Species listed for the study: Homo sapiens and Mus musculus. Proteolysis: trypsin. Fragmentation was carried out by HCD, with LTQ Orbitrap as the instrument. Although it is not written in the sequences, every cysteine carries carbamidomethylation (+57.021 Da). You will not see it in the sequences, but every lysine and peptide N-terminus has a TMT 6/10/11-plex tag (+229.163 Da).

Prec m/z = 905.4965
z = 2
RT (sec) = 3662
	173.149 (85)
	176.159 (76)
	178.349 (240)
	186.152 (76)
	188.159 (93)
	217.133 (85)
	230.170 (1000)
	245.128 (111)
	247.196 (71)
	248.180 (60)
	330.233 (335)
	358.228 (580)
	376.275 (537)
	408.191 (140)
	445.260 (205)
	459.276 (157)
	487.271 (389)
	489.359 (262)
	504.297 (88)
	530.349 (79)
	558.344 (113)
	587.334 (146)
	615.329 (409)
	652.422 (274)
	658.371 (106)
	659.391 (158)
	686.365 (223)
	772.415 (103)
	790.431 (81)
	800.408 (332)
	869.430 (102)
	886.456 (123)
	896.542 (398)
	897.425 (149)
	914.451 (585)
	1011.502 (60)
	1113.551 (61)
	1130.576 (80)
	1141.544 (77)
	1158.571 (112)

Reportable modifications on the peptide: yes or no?
The answer is no.

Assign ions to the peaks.
230.170 is whole tag; 914.451 is b6; 358.228 is b1; 376.275 is y1; 615.329 is b3; 896.542 is y5; 487.271 is b2; 330.233 is a1; 800.408 is b5; 652.422 is y3; 489.359 is y2; 686.365 is b4; 459.276 is a2; 897.425 is b6-NH3; 587.334 is a3; 408.191 is int(PFY); 886.456 is a6; 1158.571 is b8; 245.128 is int(PF); 658.371 is a4; 772.415 is a5; 217.133 is int(PF-CO); 1130.576 is a8; 1141.544 is b8-NH3; 1011.502 is b7

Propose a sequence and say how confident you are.
QEQANNPFYIK [almost certain]

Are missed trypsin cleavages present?
Zero.

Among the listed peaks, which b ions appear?
b1, b2, b3, b4, b5, b6, b7 and b8.

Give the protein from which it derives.
AP-3 complex subunit delta-1 (AP3D1, O14617, Homo sapiens), residues 674 to 684; the same sequence is also encoded elsewhere (other genes: 1).